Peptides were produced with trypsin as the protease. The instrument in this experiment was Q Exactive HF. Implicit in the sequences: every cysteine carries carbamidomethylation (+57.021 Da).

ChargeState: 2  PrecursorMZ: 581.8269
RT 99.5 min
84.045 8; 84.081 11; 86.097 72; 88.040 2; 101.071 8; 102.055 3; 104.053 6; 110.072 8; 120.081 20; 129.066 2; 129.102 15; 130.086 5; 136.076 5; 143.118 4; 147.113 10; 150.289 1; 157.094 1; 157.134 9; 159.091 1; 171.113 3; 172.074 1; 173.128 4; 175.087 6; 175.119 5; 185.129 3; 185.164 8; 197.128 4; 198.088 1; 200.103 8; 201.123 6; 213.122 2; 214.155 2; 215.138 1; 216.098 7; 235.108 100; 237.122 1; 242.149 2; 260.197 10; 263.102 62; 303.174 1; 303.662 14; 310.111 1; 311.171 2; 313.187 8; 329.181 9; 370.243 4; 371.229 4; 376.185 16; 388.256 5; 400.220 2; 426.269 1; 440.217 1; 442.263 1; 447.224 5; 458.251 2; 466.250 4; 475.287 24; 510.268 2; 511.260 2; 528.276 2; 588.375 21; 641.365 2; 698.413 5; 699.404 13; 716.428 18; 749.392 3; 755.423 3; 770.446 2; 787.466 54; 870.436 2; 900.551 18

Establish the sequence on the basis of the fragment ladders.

Neutral precursor mass: 1161.639 Da, from m/z 581.8269 at charge 2+.

Start at 19.018 (water plus a proton) and follow the y series from the C-terminus:
y1 147.113: +128.095 = K
y2 260.197: +113.084 = L/I
y3 388.256: +128.059 = Q
y4 475.287: +87.031 = S
y5 588.375: +113.088 = L/I
y6 716.428: +128.053 = Q
y7 787.466: +71.038 = A
y8 900.551: +113.085 = L/I
Last y ion to MH+: 262.10 = tentatively D + F, or M + M, order unknown

b fragments, read from the N-terminus, starting with one proton (1.007):
b2 263.102: +262.095 = tentatively D + F, or M + M, order unknown
b3 376.185: +113.083 = L/I
b4 447.224: +71.039 = A

These steps get as far as [gap 262.095]LAQLSQLK, leaving the gaps open. Read L as L or I.

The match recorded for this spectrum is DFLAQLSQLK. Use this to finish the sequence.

The gap of 262.095 is DF, calculated 262.095.
Whole peptide: calculated 1161.639 Da, measured 1161.639.

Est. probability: 0.99
Fragment annotation: immonium Q-NH3 = 84.045 | immonium K-NH3 = 84.081 | immonium L/I = 86.097 | a1 = 88.040 | immonium Q = 101.071 | immonium F = 120.081 | y1-H2O = 129.102 | y1-NH3 = 130.086 | y1 = 147.113 | int LA-CO = 157.134 | int LS-CO = 173.128 | int LA = 185.129 | int SQ-H2O = 198.088 | int AQ = 200.103 | int LS = 201.123 | int QL-CO = 214.155 | int SQ = 216.098 | a2 = 235.108 | int QL = 242.149 | y2 = 260.197 | b2 = 263.102 | int QLS-H2O = 311.171 | int LAQ = 313.187 | int QLS = 329.181 | y3-H2O = 370.243 | y3-NH3 = 371.229 | b3 = 376.185 | y3 = 388.256 | int AQLS = 400.220 | int LAQL = 426.269 | y8-NH3++ = 442.263 | b4 = 447.224 | y4 = 475.287 | y5 = 588.375 | y6-H2O = 698.413 | y6-NH3 = 699.404 | y6 = 716.428 | y7-NH3 = 770.446 | y7 = 787.466 | y8 = 900.551